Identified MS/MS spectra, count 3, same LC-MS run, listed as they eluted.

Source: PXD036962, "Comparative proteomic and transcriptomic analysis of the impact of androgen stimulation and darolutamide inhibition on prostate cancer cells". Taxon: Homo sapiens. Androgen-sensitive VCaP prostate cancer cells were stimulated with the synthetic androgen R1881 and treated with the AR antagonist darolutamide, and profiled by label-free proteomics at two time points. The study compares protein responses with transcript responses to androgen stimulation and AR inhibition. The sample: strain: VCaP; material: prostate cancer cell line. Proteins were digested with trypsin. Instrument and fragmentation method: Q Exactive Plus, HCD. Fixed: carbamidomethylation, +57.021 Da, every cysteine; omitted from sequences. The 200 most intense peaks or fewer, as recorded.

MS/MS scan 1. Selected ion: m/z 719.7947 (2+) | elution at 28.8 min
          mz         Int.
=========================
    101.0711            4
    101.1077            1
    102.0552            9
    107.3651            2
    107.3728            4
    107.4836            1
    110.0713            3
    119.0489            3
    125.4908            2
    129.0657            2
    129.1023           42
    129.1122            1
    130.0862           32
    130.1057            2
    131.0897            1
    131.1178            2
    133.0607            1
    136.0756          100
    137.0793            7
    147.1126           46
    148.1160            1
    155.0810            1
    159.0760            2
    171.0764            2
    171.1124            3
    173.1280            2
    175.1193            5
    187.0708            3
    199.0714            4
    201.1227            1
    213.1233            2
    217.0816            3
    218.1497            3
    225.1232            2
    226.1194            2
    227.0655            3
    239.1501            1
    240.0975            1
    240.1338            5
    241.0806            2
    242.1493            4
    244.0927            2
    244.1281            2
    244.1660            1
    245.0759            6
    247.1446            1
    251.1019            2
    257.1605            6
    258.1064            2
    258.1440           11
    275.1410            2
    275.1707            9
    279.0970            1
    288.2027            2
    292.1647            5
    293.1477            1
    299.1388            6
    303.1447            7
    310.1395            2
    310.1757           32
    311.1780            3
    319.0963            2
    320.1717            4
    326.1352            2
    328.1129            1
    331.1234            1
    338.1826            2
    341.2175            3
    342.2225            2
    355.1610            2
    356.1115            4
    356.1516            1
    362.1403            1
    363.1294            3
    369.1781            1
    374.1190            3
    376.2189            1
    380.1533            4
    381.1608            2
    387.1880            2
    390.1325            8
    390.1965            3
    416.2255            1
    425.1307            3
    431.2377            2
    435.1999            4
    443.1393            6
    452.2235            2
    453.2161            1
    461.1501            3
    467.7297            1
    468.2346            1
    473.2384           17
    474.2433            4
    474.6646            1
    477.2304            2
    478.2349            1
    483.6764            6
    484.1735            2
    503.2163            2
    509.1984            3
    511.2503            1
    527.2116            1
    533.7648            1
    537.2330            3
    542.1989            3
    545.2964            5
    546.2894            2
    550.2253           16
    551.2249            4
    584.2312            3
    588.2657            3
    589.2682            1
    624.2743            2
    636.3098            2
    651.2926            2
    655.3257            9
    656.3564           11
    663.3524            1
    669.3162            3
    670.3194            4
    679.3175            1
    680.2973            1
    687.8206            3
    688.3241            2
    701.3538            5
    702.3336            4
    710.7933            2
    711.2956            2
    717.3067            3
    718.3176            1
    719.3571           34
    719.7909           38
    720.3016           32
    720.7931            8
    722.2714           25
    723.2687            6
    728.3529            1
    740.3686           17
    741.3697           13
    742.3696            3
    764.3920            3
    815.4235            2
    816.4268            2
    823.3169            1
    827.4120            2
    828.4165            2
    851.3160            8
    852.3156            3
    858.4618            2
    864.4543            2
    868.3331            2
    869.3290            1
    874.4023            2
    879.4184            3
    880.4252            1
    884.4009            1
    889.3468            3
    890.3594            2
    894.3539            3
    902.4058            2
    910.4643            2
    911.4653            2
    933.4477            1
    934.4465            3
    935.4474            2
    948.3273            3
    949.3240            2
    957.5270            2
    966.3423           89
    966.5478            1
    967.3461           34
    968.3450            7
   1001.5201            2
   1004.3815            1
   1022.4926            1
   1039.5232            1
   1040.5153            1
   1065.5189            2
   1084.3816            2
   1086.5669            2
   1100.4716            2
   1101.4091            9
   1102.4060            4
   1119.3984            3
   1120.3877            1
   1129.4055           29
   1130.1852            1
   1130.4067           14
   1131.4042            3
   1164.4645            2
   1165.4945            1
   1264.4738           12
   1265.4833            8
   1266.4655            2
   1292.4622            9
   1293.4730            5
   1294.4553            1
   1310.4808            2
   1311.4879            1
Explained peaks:
m/z 136.0756: imm(Y)
m/z 966.3423: b8
m/z 147.1126: y1
m/z 129.1023: y1-18
m/z 719.7909: parent(2+)
m/z 967.3461: b8+i
m/z 310.1757: y2
m/z 130.0862: y1-17
m/z 1129.4055: b9
m/z 722.2714: b6
m/z 473.2384: y3
m/z 550.2253: b4
m/z 1130.4067: b9+i
m/z 1264.4738: a10
m/z 1101.4091: y9-18
m/z 1292.4622: b10
m/z 102.0552: imm(E)
m/z 851.3160: b7
m/z 1265.4833: a10+i
m/z 303.1447: b2-17
m/z 137.0793: imm(Y)+i
m/z 968.3450: b8+2i
m/z 723.2687: b6+i
m/z 245.0759: int. DE
m/z 483.6764: b8(2+)
m/z 1293.4730: b10+i
m/z 292.1647: y2-18
m/z 320.1717: b2
m/z 551.2249: b4+i
m/z 1102.4060: y9-18+i
m/z 474.2433: y3+i
m/z 435.1999: b3
m/z 717.3067: y5
m/z 311.1780: y2+i
m/z 1131.4042: b9+2i
m/z 588.2657: y4
m/z 227.0655: int. DE-18
m/z 948.3273: b8-18
m/z 852.3156: b7+i
m/z 217.0816: int. DE-28
m/z 130.1057: y1-18+i
m/z 949.3240: b8-18+i
m/z 484.1735: b8(2+)+i
m/z 251.1019: int. DY-28
m/z 1004.3815: y8
m/z 279.0970: int. DY
m/z 293.1477: y2-17
m/z 148.1160: y1+i
m/z 101.1077: imm(K)
m/z 823.3169: a7
m/z 129.1122: imm(R)
m/z 474.6646: b8-18(2+)
m/z 131.0897: y1-17+i
m/z 589.2682: y4+i
Candidates: {"YRDDGDEDYYK": 0.99}
Protein's organism: Homo sapiens | Residues the ladder does not order: Y1-R2, G5-D6

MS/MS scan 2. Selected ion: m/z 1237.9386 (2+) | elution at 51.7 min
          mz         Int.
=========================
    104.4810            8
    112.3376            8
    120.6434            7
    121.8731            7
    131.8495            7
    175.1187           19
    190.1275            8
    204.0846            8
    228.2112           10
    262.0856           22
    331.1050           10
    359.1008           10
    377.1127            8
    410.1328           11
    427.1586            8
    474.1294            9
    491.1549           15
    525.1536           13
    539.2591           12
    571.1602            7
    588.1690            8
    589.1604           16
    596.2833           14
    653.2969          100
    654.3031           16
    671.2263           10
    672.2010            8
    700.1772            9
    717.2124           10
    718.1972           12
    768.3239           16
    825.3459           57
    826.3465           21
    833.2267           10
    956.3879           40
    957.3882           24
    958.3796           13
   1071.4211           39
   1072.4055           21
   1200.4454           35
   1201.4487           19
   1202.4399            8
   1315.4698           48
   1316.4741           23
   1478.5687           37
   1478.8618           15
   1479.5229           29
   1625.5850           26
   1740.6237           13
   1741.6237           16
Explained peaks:
m/z 653.2969: y7
m/z 825.3459: y9
m/z 1315.4698: y13
m/z 956.3879: y10
m/z 1071.4211: y11
m/z 1478.5687: y14
m/z 1200.4454: y12
m/z 1625.5850: y15
m/z 957.3882: y10+i
m/z 1316.4741: y13+i
m/z 262.0856: b3
m/z 826.3465: y9+i
m/z 1201.4487: y12+i
m/z 175.1187: y1
m/z 589.1604: b6-17
m/z 768.3239: y8
m/z 1741.6237: y16+i
m/z 654.3031: y7+i
m/z 491.1549: b5
m/z 596.2833: y6
m/z 1740.6237: y16
m/z 718.1972: b7-17
m/z 539.2591: y5
m/z 671.2263: b7-64
m/z 833.2267: b8-17
m/z 717.2124: b7-18
m/z 359.1008: b4-17
m/z 474.1294: b5-17
m/z 377.1127: int. M[Oxidation]ND
m/z 588.1690: b6-18
m/z 427.1586: b5-64
Candidates: {"GGM[Oxidation]NDDEDFYDEDMGDGGGGSYR": 0.99}
Protein's organism: Homo sapiens | Residues the ladder does not order: G1-M3, N4-D5, D6-E7, G19-Y22

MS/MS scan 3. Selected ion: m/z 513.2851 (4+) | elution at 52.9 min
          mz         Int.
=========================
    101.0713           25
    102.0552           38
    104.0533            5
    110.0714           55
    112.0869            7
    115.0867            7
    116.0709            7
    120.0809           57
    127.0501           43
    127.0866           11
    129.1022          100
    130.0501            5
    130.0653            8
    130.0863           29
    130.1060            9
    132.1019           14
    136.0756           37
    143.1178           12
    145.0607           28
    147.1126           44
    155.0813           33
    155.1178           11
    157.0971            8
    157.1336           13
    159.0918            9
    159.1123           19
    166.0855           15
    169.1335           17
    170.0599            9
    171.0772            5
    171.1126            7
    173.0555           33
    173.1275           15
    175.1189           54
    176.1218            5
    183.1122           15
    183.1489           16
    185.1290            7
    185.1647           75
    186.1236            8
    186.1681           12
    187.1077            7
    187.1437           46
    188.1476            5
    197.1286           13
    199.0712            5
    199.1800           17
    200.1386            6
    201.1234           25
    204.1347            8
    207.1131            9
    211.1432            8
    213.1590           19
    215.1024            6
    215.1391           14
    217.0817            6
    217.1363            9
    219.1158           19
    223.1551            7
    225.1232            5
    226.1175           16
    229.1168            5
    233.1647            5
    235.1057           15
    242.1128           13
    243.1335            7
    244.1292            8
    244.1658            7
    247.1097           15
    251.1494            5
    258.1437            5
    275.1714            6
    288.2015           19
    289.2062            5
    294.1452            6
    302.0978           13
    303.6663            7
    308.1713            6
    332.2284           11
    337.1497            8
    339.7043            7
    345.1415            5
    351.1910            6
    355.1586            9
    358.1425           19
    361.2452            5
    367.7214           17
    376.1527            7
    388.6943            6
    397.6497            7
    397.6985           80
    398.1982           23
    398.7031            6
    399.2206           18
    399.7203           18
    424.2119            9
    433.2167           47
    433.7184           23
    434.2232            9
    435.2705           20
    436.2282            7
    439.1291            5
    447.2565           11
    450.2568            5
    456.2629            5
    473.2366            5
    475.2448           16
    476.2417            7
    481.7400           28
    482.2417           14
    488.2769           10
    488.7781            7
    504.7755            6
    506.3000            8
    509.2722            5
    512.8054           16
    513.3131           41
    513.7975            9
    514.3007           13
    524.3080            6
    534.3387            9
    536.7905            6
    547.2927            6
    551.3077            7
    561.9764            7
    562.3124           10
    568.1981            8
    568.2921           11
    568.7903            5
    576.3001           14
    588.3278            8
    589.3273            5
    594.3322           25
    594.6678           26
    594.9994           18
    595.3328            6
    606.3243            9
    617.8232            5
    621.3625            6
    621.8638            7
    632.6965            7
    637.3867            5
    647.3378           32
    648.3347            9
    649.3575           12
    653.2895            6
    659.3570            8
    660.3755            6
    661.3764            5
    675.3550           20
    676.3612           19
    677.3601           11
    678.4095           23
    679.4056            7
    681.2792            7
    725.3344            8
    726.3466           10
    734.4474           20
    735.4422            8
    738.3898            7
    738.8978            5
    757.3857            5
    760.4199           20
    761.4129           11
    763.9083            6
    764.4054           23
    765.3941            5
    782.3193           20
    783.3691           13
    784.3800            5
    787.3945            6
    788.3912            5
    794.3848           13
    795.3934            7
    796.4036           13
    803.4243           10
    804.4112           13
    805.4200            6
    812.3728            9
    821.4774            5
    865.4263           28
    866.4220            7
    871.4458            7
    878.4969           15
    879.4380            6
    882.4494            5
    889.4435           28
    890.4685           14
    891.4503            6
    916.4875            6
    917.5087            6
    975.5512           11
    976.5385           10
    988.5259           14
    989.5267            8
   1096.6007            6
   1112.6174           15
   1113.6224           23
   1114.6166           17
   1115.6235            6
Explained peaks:
m/z 129.1022: y1-18
m/z 397.6985: b7(2+)
m/z 110.0714: imm(H)
m/z 433.2167: b8(2+)
m/z 147.1126: y1
m/z 136.0756: imm(Y)
m/z 130.0863: y1-17
m/z 481.7400: b9(2+)
m/z 865.4263: b8
m/z 101.0713: imm(Q)
m/z 398.1982: b7(2+)+i
m/z 433.7184: b8(2+)+i
m/z 734.4474: y6
m/z 367.7214: y6(2+)
m/z 878.4969: y8
m/z 482.2417: b9(2+)+i
m/z 242.1128: int. PGS
m/z 794.3848: b7
m/z 975.5512: y9
m/z 488.2769: y9(2+)
m/z 606.3243: b12-18(2+)
m/z 434.2232: b8(2+)+2i
m/z 424.2119: b8-18(2+)
m/z 506.3000: y4-18
m/z 551.3077: b5
m/z 488.7781: y9(2+)+i
m/z 866.4220: b8+i
m/z 795.3934: b7+i
m/z 112.0869: imm(R-17)
m/z 763.9083: b15(2+)
m/z 524.3080: y4
m/z 398.7031: b7(2+)+2i
m/z 351.1910: b3
m/z 388.6943: b7-18(2+)
m/z 821.4774: y7
m/z 637.3867: y5
m/z 450.2568: b4
m/z 345.1415: int. TQD
m/z 361.2452: y3
Candidates: {"RGHVTQDAPIPGSPLYTIK": 0.90}
Protein's organism: Homo sapiens | Residues the ladder does not order: R1-H3, Q6-D7, T17-I18